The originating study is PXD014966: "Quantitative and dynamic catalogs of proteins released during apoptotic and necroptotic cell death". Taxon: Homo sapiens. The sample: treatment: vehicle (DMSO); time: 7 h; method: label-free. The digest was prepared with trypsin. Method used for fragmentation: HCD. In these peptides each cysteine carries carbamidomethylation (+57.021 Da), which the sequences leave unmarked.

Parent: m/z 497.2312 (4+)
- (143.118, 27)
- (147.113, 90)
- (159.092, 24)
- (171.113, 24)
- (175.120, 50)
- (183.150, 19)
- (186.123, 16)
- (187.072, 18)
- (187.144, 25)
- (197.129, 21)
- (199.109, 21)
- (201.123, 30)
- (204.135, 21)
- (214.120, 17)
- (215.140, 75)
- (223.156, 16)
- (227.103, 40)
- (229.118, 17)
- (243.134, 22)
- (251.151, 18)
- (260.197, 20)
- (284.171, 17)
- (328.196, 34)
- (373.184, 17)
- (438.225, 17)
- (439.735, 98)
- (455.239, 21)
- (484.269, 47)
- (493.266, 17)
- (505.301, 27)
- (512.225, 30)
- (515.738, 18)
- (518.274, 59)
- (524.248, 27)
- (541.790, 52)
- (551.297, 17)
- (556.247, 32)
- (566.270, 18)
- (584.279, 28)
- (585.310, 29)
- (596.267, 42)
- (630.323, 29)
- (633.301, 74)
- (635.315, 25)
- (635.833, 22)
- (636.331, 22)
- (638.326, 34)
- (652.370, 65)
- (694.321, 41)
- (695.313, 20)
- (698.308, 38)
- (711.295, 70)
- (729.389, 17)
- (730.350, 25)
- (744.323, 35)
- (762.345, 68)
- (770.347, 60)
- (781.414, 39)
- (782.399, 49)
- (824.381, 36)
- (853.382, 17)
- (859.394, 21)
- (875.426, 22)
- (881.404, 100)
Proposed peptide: LEDFRVDPPM[Oxidation]GEEGNHK - 0.90
Modifications: oxidation on M10
Calculated mass: 1984.8949 Da
Error: +0.4 ppm
Bond coverage: 7 of 16
Taxon: Homo sapiens
Order not fixed by the main ion series: L1-E2, D3-D7, P8-M10, G11-E12, G14-N15
Annotated peaks:
- 147.113: y1
- 284.171: y2
- 455.239: y4
- 584.279: y5
- 770.347: y7
- 556.247: y10²⁺
- 243.134: b2
- 875.426: b7
- 566.270: y5-H2O
- 695.313: y6-H2O
- 853.382: y8-CH4SO
- 524.248: y10-CH4SO²⁺
- 215.140: a2
Looks chimeric with: LGLDYEER [z=2] - b2 171.113, y1 175.120, y4 596.267, y5 711.295, y6 824.381, y7 881.404